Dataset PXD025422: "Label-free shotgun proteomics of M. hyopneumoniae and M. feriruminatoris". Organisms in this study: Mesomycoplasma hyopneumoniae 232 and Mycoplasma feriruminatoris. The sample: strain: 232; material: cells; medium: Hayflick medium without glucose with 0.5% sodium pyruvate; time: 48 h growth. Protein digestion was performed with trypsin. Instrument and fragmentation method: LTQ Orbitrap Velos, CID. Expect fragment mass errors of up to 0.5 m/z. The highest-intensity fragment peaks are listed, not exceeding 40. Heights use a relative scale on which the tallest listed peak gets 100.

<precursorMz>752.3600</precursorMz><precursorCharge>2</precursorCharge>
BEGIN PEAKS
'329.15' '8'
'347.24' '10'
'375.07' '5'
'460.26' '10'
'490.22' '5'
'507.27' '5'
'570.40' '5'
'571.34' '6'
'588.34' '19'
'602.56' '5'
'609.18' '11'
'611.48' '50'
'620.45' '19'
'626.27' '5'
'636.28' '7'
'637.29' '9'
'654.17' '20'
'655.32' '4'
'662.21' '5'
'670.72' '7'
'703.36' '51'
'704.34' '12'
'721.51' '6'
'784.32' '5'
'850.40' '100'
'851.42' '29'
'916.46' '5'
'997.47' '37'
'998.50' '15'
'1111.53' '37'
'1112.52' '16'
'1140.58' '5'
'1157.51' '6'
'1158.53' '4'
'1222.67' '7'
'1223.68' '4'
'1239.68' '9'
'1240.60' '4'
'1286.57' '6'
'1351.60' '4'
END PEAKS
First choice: YTQNFFDQIEAK
Estimated probability: 0.99
Formula: C69H98N16O22
Error: +0.9 ppm
Explained intensity: 93%
Cleavages seen: 9 of 11
Protein's organism: Mesomycoplasma hyopneumoniae
Peak assignments: 347.24 y3 | 460.26 y4 | 588.34 y5 | 703.36 y6 | 850.40 y7 | 997.47 y8 | 1111.53 y9 | 1239.68 y10 | 620.45 y10++ | 507.27 b4 | 654.17 b5 | 916.46 b7 | 1157.51 b9 | 1286.57 b10 | 329.15 y3-H2O | 570.40 y5-H2O | 571.34 y5-NH3 | 1222.67 y10-NH3 | 611.48 y10-H2O++ | 375.07 b3-H2O | 490.22 b4-NH3 | 636.28 b5-H2O | 637.29 b5-NH3 | 784.32 b6-NH3 | 1140.58 b9-NH3 | 626.27 a5 | 655.32 b5 isotope | 704.34 y6 isotope | 851.42 y7 isotope | 998.50 y8 isotope | 1112.52 y9 isotope | 1158.53 b9 isotope | 1223.68 y10-NH3 isotope | 1240.60 y10 isotope